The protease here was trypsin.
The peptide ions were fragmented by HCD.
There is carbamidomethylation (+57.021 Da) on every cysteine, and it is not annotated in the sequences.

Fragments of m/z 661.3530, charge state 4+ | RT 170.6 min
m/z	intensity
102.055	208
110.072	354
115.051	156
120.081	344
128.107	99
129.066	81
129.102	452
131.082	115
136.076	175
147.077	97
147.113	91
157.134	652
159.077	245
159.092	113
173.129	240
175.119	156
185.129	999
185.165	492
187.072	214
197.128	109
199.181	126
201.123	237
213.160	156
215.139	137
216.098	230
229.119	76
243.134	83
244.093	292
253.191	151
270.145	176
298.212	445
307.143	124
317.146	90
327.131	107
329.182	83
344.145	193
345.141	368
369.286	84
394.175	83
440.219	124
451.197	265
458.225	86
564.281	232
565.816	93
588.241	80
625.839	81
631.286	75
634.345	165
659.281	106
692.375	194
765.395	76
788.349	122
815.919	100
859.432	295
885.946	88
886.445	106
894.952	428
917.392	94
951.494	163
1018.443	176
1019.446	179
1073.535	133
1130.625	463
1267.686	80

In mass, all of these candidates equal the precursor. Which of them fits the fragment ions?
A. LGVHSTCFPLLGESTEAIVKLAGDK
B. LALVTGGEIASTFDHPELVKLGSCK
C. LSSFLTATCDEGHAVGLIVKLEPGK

Best fit: B

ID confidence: secure
Peak labels: y1 +K = 147.113, y2 +C = 307.143, y3 +S = 394.175, y4 +G = 451.197, y5 +L = 564.281, y6 +K = 692.375, y10 = 1130.625, y10 2+ = 565.816, y11 +H = 1267.686, y11 2+ = 634.345, y13 2+ +FD = 765.395, y14 2+ +T = 815.919, y15 2+ +S = 859.432, y16 2+ +A = 894.952, y17 2+ +I = 951.494, b2 +LA = 185.129, b3 +L = 298.212, y1-H2O = 129.102, y16-H2O 2+ = 885.946, y16-NH3 2+ = 886.445, a2 = 157.134, int(GG) = 115.051, int(TG-CO) = 131.082, int(TG) = 159.077, int(VT-CO) = 173.129, int(LV-CO) = 185.165, int(GE) = 187.072, int(VT) = 201.123, int(LV) = 213.160, int(EI-CO) = 215.139, int(TGG) = 216.098, int(EI) = 243.134, int(GGE) = 244.093, int(TGGE) = 345.141, immonium E = 102.055, immonium H = 110.072, immonium F = 120.081